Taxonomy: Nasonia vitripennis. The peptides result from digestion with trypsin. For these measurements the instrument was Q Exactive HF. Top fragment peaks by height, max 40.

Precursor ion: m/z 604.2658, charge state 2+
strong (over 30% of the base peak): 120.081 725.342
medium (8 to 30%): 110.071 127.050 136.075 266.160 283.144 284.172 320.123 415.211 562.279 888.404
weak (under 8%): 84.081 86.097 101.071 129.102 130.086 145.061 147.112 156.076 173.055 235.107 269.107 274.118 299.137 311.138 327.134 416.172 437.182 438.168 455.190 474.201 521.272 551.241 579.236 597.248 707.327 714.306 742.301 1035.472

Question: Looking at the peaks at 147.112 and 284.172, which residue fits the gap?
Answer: The two peaks differ by 137.060; this matches histidine (H), residue mass 137.059.

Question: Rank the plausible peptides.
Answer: GDFYYFMHK
How sure: 0.99

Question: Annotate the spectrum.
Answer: 147.112 is y1 +K, 284.172 is y2 +H, 415.211 is y3 +M, 562.279 is y4 +F, 725.342 is y5 +Y, 888.404 is y6 +Y, 1035.472 is y7 +F, 173.055 is b2 +GD, 320.123 is b3 +F, 129.102 is y1-H2O, 130.086 is y1-NH3, 266.160 is y2-H2O, 145.061 is a2, 269.107 is int. MH, 283.144 is int. FY-CO, 299.137 is int. YY-CO, 311.138 is int. FY, 327.134 is int. YY, 416.172 is int. FMH, 474.201 is int. FYY, 579.236 is int. YFMH, 84.081 is imm K-NH3, 110.071 is imm H, 120.081 is imm F, 136.075 is imm Y

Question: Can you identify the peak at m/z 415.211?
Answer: m/z 415.211, ion y3, the last 3 residues (MHK), charge 1+.